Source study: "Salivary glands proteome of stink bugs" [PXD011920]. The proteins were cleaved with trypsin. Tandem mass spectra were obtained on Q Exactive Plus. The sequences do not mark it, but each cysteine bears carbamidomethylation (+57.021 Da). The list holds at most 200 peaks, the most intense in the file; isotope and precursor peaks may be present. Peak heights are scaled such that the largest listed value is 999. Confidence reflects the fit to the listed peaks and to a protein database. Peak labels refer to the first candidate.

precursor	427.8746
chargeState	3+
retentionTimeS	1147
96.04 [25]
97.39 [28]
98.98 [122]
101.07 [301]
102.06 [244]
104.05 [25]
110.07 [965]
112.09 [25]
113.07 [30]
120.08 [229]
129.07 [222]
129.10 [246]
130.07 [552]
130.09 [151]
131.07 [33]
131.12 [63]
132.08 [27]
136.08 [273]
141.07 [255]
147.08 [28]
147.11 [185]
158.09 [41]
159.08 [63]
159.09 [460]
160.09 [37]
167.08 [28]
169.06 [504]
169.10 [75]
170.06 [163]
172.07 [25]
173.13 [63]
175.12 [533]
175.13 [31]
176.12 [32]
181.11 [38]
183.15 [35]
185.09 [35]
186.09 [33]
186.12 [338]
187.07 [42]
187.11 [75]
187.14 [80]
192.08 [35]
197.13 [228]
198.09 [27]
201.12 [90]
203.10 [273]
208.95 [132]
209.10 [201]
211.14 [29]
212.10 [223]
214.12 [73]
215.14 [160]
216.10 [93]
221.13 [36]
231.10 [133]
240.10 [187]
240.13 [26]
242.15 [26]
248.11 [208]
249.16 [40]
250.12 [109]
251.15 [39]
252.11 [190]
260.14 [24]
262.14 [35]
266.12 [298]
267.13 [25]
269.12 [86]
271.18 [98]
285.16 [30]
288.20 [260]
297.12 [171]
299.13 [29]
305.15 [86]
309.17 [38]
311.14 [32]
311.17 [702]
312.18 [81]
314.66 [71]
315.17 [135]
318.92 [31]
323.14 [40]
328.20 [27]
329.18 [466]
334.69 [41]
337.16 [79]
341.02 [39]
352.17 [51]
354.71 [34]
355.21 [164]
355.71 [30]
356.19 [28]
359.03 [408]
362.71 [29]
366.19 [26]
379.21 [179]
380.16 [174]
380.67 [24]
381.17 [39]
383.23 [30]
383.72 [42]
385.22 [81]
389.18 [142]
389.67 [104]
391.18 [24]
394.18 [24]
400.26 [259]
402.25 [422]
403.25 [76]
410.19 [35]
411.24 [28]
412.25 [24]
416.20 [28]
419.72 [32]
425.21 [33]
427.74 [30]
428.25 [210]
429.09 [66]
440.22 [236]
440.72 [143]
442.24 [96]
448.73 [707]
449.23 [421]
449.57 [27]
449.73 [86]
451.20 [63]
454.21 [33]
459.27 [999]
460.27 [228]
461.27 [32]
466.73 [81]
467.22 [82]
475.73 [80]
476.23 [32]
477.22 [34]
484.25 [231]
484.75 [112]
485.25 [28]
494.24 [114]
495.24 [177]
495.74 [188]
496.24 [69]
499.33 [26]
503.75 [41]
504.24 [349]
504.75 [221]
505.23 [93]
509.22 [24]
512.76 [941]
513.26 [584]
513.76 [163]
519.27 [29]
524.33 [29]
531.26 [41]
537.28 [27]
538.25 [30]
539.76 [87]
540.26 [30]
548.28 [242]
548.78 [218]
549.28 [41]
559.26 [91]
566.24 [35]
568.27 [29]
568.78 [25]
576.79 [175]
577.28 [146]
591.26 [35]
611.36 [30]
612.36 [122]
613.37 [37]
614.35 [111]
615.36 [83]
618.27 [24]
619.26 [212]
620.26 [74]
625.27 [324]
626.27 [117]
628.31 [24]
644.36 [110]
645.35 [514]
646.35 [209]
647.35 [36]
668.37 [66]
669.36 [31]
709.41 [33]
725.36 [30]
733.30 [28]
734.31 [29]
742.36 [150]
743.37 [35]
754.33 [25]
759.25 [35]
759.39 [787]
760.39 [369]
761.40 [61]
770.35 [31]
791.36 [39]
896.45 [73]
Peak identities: 101.07 = internal-GA-CO, 102.06 = a1, 110.07 = imm H, 112.09 = imm R-NH3, 129.07 = internal-GA, 158.09 = y1-NH3, 159.08 = a2, 159.09 = imm W, 160.09 = imm W 13C, 169.06 = b2-H2O, 172.07 = internal-GN, 175.12 = y1, 176.12 = y1 13C, 181.11 = internal-AH-CO, 186.09 = internal-GAG, 187.07 = b2, 209.10 = internal-AH, 240.10 = b3-H2O, 252.11 = internal-HN, 266.12 = internal-GAH, 267.13 = internal-GAH 13C, 271.18 = y2-NH3, 285.16 = internal-GNL, 288.20 = y2, 297.12 = b4-H2O, 314.66 = y5-NH3^2+, 323.14 = internal-AHN, 337.16 = internal-AGAH, 380.16 = internal-GAHN, 381.17 = internal-GAHN 13C, 385.22 = y3-NH3, 402.25 = y3, 403.25 = y3 13C, 440.22 = y7-NH3^2+, 440.72 = y7-NH3^2+ 13C, 442.24 = y4-NH3, 448.73 = y7^2+, 449.23 = y7^2+ 13C, 449.73 = y7^2+ 13C2, 459.27 = y4, 460.27 = y4 13C, 461.27 = y4 13C2, 475.73 = y8-NH3^2+, 476.23 = y8-NH3^2+ 13C, 484.25 = y8^2+, 484.75 = y8^2+ 13C, 485.25 = y8^2+ 13C2, 504.24 = y9-NH3^2+, 504.75 = y9-NH3^2+ 13C, 509.22 = internal-AHNW, 512.76 = y9^2+, 513.26 = y9^2+ 13C, 513.76 = y9^2+ 13C2, 539.76 = y10-NH3^2+, 540.26 = y10-NH3^2+ 13C, 548.28 = y10^2+, 548.78 = y10^2+ 13C, 549.28 = y10^2+ 13C2, 568.27 = y11-NH3^2+, 568.78 = y11-NH3^2+ 13C, 576.79 = y11^2+, 619.26 = b7-H2O, 620.26 = b7-H2O 13C, 628.31 = y5-NH3, 645.35 = y5, 646.35 = y5 13C, 647.35 = y5 13C2, 742.36 = y6-NH3, 759.39 = y6, 760.39 = y6 13C, 761.40 = y6 13C2, 896.45 = y7
Top candidate: EGAGAHNWGNLR
Confidence in the match: confident
Modified residues: none; Elemental formula: C54H80N20O17; Monoisotopic mass: 1280.6010 Da; Intensity explained: 56%; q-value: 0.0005; Precursor neutral mass: 1280.602 Da